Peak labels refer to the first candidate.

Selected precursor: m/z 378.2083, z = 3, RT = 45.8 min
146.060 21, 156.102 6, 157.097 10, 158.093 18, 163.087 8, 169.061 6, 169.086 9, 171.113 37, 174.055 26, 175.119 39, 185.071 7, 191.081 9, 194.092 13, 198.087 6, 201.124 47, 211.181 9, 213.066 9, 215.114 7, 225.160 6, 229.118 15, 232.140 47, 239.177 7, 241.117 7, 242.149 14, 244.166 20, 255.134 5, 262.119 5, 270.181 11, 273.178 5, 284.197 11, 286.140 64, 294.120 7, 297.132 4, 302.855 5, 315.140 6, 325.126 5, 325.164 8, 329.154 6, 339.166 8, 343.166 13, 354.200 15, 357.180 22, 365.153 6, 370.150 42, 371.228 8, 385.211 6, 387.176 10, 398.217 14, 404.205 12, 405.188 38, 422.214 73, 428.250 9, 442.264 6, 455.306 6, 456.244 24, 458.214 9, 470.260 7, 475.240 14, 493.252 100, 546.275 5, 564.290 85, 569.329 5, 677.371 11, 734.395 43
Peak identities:
175.119	y1 +R
232.140	y2 +G
422.214	y3 +W(+3.99)
493.252	y4 +A
564.290	y5 +A
677.371	y6 +L
734.395	y7 +G
171.113	b2 +VA
286.140	b3 +D
456.244	b5 +IG
569.329	b6 +L
158.093	y1-NH3
215.114	y2-NH3
404.205	y3-H2O
405.188	y3-NH3
475.240	y4-H2O
428.250	a5
201.124	int. DI-CO
229.118	int. DI
242.149	int. GLA
262.119	int. AW(+3.99)
284.197	int. IGL
357.180	int. ADIG
Proposed peptide: VADIGLAAW(+3.99)GR (confidence 0.90)
Formula: C50H81N15O15 | Theoretical neutral mass: 1131.6037 Da | Bonds covered: 9 of 10 | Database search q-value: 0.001 | Organism: Homo sapiens | Order not shown by the fragments: V1-A2

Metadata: Sample source (organism): Homo sapiens. The sample: strain: A549; material: cells; extract: streptavidin pull-down of biotinylated proteins. Proteins were digested with trypsin. Acquisition details: instrument Q Exactive HF, fragmentation HCD.